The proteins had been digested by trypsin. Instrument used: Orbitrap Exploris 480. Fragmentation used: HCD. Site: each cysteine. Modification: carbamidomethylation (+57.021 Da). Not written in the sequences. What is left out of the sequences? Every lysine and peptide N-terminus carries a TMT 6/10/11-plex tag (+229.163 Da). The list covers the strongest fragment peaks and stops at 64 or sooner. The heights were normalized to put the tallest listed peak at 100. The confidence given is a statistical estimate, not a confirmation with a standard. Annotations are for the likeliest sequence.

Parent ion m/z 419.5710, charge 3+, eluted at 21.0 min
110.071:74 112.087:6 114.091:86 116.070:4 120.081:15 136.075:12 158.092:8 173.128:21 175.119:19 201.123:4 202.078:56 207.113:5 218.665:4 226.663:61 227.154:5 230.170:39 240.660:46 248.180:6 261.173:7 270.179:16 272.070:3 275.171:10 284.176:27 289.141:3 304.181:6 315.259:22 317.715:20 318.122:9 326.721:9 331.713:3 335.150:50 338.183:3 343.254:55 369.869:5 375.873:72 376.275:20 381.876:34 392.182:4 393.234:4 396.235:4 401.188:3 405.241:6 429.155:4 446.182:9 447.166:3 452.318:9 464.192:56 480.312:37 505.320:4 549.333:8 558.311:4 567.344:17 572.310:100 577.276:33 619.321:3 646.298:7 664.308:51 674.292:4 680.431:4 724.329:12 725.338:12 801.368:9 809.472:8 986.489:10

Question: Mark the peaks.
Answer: 114.09 y(1)-H2O; 110.07 immonium H; 343.25 b(1); 240.66 b(2)^2+; 230.17 tag ion; 480.31 b(2); 577.28 y(4); 284.18 b(3)^2+; 315.26 a(1); 567.34 b(3); 275.17 b(3)-H2O^2+; 452.32 a(2); 446.18 internal ECR; 809.47 b(5); 549.33 b(3)-H2O; 112.09 immonium R-NH3; 405.24 b(5)^2+; 680.43 b(4); 396.24 b(5)-H2O^2+; 338.18 internal HSI; 331.71 b(4)-H2O^2+; 289.14 y(4)^2+

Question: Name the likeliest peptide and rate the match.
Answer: LHSIECRI
Assignment confidence: 90%

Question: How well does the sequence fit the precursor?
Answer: theoretical_mz=419.5709; error=+0.2 ppm.

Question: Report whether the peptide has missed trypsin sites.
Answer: 1 (after R7).

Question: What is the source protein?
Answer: Biotin carboxylase (accC, A0A1Z3W569, Chryseobacterium indologenes), residues 330 to 337 (not unique: other genes encoding it, 2).

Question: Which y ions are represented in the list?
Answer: y4.